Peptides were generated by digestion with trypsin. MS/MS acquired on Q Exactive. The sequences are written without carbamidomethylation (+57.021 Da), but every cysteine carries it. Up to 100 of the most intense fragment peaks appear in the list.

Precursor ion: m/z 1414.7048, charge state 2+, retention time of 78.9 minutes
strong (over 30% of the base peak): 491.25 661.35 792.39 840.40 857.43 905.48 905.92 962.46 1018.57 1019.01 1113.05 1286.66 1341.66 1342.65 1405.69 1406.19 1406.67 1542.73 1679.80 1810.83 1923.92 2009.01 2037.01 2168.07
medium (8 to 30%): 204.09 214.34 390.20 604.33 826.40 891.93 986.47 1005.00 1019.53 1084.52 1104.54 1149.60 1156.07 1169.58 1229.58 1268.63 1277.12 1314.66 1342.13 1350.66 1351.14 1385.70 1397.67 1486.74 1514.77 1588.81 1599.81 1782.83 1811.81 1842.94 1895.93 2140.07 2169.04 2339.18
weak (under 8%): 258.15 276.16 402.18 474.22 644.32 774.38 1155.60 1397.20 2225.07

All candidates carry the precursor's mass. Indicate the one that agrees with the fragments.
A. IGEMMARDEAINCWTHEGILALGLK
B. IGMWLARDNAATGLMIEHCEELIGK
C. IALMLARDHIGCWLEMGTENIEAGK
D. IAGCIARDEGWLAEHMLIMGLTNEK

D
Match counts for b and y ions: 1 for A, 1 for B, 1 for C and 34 for D.

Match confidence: 0.99
Peak annotations:
- 258.15: y2-H2O
- 276.16: y2
- 390.20: y3
- 402.18: b4
- 474.22: y4-NH3
- 491.25: y4
- 604.33: y5
- 644.32: y6-NH3
- 661.35: y6
- 774.38: y7-H2O
- 792.39: y7
- 840.40: b15++
- 857.43: b8
- 905.48: y8
- 905.92: b16++
- 962.46: b17++
- 986.47: b9
- 1018.57: y9
- 1019.01: b18++
- 1084.52: b19++
- 1113.05: b20++
- 1149.60: y10
- 1169.58: b21++
- 1229.58: b11
- 1277.12: b23++
- 1286.66: y11
- 1314.66: a12
- 1341.66: b24++
- 1342.65: b12
- 1405.69: prec-H2O++
- 1406.19: prec-NH3++
- 1486.74: y13
- 1542.73: b14
- 1599.81: y14
- 1679.80: b15
- 1782.83: a16
- 1810.83: b16
- 1842.94: y16
- 1895.93: a17
- 1923.92: b17
- 2009.01: a18
- 2037.01: b18
- 2168.07: b19
- 2225.07: b20